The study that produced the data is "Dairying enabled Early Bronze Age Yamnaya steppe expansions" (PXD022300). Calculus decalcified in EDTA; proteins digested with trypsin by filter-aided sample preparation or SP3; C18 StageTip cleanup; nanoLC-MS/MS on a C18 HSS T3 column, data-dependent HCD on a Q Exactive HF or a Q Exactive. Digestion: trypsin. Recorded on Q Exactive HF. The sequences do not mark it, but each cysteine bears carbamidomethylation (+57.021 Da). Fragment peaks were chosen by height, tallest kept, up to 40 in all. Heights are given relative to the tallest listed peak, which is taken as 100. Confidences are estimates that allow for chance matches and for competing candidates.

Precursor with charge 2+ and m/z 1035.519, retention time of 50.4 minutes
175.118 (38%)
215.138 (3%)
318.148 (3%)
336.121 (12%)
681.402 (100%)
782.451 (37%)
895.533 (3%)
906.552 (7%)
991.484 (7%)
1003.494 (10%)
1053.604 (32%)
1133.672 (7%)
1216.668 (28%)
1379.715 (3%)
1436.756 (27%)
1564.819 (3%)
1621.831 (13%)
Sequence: TSM(+15.99)IGQGYYGTITPPAIQR
Confidence: confident
PTMs: oxidation on M3 | Formula: C91H144N24O29S | Calculated monoisotopic mass: 2069.0252 Da | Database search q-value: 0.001
Labelled peaks: y1 at 175.118, y6 at 681.402, y7 at 782.451, y8 at 895.533, y10 at 1053.604, y11 at 1216.668, y12 at 1379.715, y13 at 1436.756, y14 at 1564.819, y15 at 1621.831, b3 at 336.121, internal TI at 215.138, internal M(+15.99)IG at 318.148